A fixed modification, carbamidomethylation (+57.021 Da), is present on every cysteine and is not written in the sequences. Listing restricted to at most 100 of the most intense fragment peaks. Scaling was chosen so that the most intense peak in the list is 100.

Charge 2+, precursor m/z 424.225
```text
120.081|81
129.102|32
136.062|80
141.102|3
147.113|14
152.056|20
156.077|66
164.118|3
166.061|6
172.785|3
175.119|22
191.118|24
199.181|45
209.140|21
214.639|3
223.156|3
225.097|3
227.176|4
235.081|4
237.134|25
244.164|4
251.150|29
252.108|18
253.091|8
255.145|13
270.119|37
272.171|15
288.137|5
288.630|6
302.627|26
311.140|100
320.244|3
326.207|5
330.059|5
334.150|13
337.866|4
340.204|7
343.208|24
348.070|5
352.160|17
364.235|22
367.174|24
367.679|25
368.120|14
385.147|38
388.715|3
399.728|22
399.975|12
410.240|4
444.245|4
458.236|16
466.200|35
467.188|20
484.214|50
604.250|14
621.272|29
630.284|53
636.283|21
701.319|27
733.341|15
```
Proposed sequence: ILHVDNH (99%)
Modified residues: none
Formula: C37H58N12O11
Theoretical neutral mass: 846.4348 Da
Cleavages seen: 6 of 6
Source protein: Proteasome subunit alpha type-1 (PSMA1, P25786)
Taxon: Homo sapiens
Neutral mass: 846.435 Da
Cleavage: one end was not made by the enzyme
Peak assignments:
156.077 y1
199.181 a2
209.140 int. HV-CO
223.156 int. LH-CO
227.176 b2
237.134 int. HV
251.150 int. LH
252.108 y2-H2O
253.091 y2-NH3
270.119 y2
302.627 y5-NH3 2+
311.140 y5 2+
352.160 int. HVD
364.235 b3
367.679 y6 2+
368.120 y3-NH3
385.147 y3
466.200 y4-H2O
467.188 y4-NH3
484.214 y4
604.250 y5-NH3
621.272 y5

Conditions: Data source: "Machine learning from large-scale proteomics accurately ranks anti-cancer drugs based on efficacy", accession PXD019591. The sample was obtained from Homo sapiens. Sample conditions: material: cancer cell line. Peptides were generated by digestion with trypsin. The instrument was Q Exactive Plus.